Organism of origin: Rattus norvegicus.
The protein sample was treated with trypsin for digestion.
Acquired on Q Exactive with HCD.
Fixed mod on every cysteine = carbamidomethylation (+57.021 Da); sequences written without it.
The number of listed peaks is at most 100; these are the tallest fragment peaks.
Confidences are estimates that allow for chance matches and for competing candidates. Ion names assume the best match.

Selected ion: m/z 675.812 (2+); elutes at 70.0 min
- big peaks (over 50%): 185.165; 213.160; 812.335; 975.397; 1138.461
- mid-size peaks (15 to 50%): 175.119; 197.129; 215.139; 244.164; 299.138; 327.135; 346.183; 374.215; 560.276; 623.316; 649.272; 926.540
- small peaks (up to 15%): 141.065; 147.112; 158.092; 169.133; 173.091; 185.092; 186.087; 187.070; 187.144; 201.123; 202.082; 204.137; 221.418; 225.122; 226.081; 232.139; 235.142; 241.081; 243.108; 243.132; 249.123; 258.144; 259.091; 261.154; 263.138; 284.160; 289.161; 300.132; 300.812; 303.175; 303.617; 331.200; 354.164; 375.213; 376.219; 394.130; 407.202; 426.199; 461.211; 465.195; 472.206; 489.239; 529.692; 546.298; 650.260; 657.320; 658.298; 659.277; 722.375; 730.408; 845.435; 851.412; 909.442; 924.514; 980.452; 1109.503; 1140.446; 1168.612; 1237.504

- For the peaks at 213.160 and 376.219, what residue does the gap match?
  The residue matching the gap of 163.059 is tyrosine (Y), residue mass 163.063.

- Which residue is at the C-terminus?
  Arginine, written R.

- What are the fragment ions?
  175.119 → y1+
232.139 → y2+
303.175 → y3+
374.215 → y4+
489.239 → y5+
649.272 → y6+
812.335 → y7+
975.397 → y8+
1138.461 → y9+
213.160 → b2+
376.219 → b3+
158.092 → y1-NH3+
185.165 → a2+
187.070 → DA internal
235.142 → VY-CO internal
263.138 → VY internal
299.138 → YY-CO internal
327.135 → YY internal
426.199 → VYY internal

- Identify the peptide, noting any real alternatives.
  1. IVYYYCDAAGR, 99%